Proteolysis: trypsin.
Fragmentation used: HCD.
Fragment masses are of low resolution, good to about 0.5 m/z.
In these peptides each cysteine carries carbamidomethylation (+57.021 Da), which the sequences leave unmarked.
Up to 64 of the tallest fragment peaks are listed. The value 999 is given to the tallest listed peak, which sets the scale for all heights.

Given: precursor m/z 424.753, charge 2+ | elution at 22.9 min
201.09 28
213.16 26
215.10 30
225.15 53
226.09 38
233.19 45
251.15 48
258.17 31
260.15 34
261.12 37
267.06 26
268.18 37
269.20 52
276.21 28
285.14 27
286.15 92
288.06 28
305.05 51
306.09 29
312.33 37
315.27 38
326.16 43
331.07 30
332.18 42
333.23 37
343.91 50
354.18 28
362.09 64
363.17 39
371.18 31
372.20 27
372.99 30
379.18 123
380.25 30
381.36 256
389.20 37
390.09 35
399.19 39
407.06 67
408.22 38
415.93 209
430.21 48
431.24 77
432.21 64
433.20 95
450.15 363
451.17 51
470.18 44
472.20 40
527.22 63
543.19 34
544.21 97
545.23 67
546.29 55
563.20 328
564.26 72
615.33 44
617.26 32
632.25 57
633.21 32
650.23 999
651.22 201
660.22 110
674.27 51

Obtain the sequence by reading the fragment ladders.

The 2+ precursor ion, m/z 424.753, has neutral mass 847.491 Da.

y ladder from the C-terminus, baseline water + proton = 19.018:
y 379.18: +360.16 = an unresolved gap
y 450.15: +70.97 = A
y 563.20: +113.05 = L/I
y 650.23: +87.03 = S
From: last y ion; to: whole peptide (MH+); difference: 198.27 = a gap consistent with P + T, or V + V

b series (read from the N-terminus; start 1.007, a proton):
b2 286.15: +285.14 = a gap consistent with E + R, or V + W
b3 399.19: +113.04 = L/I
b4 470.18: +70.99 = A
b5 527.22: +57.04 = G
b6 674.27: +147.05 = F
Step from the final b ion to the whole peptide (MH+ - H2O): 156.22 = R

These singly charged ions give only part of the sequence: <198.27>SLAGFR. Each L may be isoleucine.

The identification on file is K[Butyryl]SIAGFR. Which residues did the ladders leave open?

198.27: K[Butyryl], 198.137 by calculation
Peptide mass: 847.492 Da (calculated).

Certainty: fairly confident
Annotated peaks: 258.17 = a2, 286.15 = b2, 305.05 = y2-NH3, 362.09 = y3-NH3, 371.18 = a3, 379.18 = y3, 380.25 = y3 isotope, 399.19 = b3, 415.93 = precursor-H2O++, 433.20 = y4-NH3, 450.15 = y4, 451.17 = y4 isotope, 470.18 = b4, 527.22 = b5, 563.20 = y5, 564.26 = y5 isotope, 632.25 = y6-H2O, 650.23 = y6, 651.22 = y6 isotope, 674.27 = b6